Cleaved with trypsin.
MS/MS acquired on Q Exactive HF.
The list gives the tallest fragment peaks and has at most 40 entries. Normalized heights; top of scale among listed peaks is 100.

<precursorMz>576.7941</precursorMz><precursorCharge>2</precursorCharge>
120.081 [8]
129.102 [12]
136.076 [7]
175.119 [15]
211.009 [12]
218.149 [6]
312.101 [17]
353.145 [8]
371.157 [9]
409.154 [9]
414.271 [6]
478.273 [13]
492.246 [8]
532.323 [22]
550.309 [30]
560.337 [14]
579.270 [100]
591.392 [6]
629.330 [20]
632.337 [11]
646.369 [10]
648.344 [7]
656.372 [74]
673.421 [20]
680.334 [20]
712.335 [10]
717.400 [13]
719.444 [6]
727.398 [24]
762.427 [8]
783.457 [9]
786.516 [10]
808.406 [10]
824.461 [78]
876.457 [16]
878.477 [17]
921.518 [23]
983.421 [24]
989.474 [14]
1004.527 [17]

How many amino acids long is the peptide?
The peptide is 11 residues long.

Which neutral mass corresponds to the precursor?
(m/z − 1.00728) × 2 = 1151.574 Da.

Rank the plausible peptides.
C[Carbamidomethyl]APPAPGLVDR (99%)

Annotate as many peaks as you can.
y1 = 175.119 | y6 = 656.372 | y8 = 824.461 | y9 = 921.518

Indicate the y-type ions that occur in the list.
y1, y6, y8 and y9.

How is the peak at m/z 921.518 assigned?
That's y9 at m/z 921.518, in other words the last 9 residues (PPAPGLVDR), charge 1+.

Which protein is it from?
Malate synthase (MS1, Q6X898), residues 79 to 89.

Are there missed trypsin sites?
None.